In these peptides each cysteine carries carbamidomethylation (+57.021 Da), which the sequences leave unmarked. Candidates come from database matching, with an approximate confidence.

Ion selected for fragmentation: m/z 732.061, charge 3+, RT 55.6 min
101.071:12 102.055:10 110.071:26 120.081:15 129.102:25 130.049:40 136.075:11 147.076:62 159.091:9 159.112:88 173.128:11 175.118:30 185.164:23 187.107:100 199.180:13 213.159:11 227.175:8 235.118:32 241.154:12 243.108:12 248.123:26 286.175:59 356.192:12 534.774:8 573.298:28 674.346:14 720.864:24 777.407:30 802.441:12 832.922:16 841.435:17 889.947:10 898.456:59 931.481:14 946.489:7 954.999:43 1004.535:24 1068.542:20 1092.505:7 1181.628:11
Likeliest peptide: SVVLNQLCVLHEKTPVSDR [very strong]
PTMs: only the fixed ones | Elemental formula: C94H160N28O30S | Monoisotopic mass: 2193.1576 Da | Share of listed intensity explained: 73% | Organism: Homo sapiens | Measured neutral mass: 2193.161 Da
Annotated peaks:
- y1, 175.12
- y5, 573.30
- y6, 674.35
- y7, 802.44
- y8, 931.48
- y9, 1068.54
- y9++, 534.77
- y10, 1181.63
- y12++, 720.86
- y13++, 777.41
- y14++, 841.44
- y15++, 898.46
- y16++, 955.00
- y17++, 1004.54
- b2, 187.11
- b3, 286.18
- y14-NH3++, 832.92
- y15-NH3++, 889.95
- y16-NH3++, 946.49
- a2, 159.11
- VL-CO internal, 185.16
- VL internal, 213.16
- NQ internal, 243.11
- LNQ internal, 356.19
- Q immonium, 101.07
- E immonium, 102.06
- H immonium, 110.07

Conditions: Source species: Homo sapiens. Sample details: material: ejaculated spermatozoa. Fragmentation technique: HCD.